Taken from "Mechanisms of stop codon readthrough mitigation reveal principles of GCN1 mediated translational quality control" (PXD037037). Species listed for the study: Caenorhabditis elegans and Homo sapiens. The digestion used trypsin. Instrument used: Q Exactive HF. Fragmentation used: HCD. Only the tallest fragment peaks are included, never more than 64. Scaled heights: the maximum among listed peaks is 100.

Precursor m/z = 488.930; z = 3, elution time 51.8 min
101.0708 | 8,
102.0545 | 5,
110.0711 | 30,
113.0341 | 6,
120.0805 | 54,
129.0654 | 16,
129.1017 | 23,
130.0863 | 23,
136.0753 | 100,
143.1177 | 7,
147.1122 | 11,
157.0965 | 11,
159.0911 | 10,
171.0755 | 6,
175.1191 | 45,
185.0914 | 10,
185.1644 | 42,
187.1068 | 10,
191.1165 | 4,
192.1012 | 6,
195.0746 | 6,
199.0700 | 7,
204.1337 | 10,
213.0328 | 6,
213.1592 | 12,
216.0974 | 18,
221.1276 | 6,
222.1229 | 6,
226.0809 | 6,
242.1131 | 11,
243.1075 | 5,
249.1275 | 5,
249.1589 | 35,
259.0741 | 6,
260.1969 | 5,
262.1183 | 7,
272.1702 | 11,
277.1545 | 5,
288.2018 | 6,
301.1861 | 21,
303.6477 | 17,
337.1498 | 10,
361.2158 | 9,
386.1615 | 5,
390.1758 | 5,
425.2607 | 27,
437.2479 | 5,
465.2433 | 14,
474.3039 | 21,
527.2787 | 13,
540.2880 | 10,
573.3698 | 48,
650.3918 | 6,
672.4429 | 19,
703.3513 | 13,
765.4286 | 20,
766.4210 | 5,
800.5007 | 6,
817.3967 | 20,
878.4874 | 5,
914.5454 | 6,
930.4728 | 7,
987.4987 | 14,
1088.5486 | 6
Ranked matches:
#1 TNSTFNQVVLK[Carboxymethyl]R | 75%
Neutral mass: 1463.768 Da
Labelled peaks:
y1	175.1191
y2	361.2158
y3	474.3039
y4	573.3698
y5	672.4429
y6	800.5007
y7	914.5454
b2	216.0974
b2-NH3	199.0700
b4-H2O	386.1615
FNQ internal	390.1758
imm(Q)	101.0708
imm(F)	120.0805